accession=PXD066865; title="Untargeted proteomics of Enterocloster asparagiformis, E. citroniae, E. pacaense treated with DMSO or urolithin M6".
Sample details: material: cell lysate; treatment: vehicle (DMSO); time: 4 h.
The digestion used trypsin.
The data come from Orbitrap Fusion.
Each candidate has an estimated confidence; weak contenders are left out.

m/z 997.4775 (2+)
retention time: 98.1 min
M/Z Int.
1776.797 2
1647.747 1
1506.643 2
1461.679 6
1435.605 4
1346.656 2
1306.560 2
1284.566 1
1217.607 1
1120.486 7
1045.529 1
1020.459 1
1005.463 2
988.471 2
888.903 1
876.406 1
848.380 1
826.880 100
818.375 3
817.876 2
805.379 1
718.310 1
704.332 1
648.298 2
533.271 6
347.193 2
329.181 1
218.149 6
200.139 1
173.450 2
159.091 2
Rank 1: ILDPRDTYATAEDWEAK 99%
Molecular formula: C88H132N22O31
Precursor mass error: -1.2 ppm
Matched intensity: 87%
Backbone bonds with an ion: 10 of 16
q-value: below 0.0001
Peak identities:
  218.149 y2
  347.193 y3
  533.271 y4
  648.298 y5
  848.380 y7
  1020.459 y9
  1284.566 y11
  826.880 y14^2
  1045.529 b9
  1217.607 b11
  1346.656 b12
  1461.679 b13
  1647.747 b14
  1776.797 b15
  888.903 b15^2
  200.139 y2-18
  329.181 y3-18
  817.876 y14-18^2
  818.375 y14-17^2
  988.471 prec-18^2
  704.332 PRDTYA internal
  159.091 imm(W)